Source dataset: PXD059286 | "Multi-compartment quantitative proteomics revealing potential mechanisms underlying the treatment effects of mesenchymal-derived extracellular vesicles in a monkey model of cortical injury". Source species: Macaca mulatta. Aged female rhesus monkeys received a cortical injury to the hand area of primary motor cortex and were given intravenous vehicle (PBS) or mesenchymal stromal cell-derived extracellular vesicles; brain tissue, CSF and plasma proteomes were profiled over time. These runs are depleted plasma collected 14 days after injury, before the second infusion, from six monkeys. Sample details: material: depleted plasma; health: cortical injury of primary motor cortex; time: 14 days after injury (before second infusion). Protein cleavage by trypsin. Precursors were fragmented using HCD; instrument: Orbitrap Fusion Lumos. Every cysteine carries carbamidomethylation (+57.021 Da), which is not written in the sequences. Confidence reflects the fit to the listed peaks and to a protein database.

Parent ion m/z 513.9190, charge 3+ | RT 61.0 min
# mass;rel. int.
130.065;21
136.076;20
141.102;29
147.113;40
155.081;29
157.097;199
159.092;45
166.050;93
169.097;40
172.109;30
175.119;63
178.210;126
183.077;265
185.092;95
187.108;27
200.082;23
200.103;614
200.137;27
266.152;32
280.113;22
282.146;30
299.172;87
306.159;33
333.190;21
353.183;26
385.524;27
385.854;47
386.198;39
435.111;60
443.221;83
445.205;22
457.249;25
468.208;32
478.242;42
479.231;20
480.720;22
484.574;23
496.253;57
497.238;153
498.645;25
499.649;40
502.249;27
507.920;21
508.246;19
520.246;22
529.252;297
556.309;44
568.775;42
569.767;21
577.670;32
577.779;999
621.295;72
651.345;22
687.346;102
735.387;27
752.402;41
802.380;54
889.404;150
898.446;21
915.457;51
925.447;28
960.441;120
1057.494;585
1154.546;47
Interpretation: AQVSPPASDMLHMR (99%)
PTMs: none
Calculated mass: 1538.7334 Da
Precursor error: +1.2 ppm
Explained intensity: 77%
Bond coverage: 12 of 13
Neutral mass: 1538.735 Da
What each peak is: 141.102 [internal PA-CO], 157.097 [internal SP-CO], 169.097 [internal PA], 172.109 [a2+], 175.119 [y1+], 183.077 [b2-NH3+], 185.092 [internal SP], 187.108 [internal VS], 200.103 [b2+], 266.152 [internal PPA], 282.146 [b3-NH3+], 299.172 [b3+], 306.159 [y2+], 353.183 [internal SPPA], 443.221 [y3+], 445.205 [y7++], 468.208 [internal PPASD], 480.720 [y8++], 507.920 [prec-H2O+++], 508.246 [prec-NH3+++], 520.246 [y9-H2O++], 529.252 [y9++], 556.309 [y4+], 568.775 [y10-H2O++], 577.779 [y10++], 621.295 [y11++], 651.345 [b7+], 687.346 [y5+], 802.380 [y6+], 889.404 [y7+], 960.441 [y8+], 1057.494 [y9+], 1154.546 [y10+]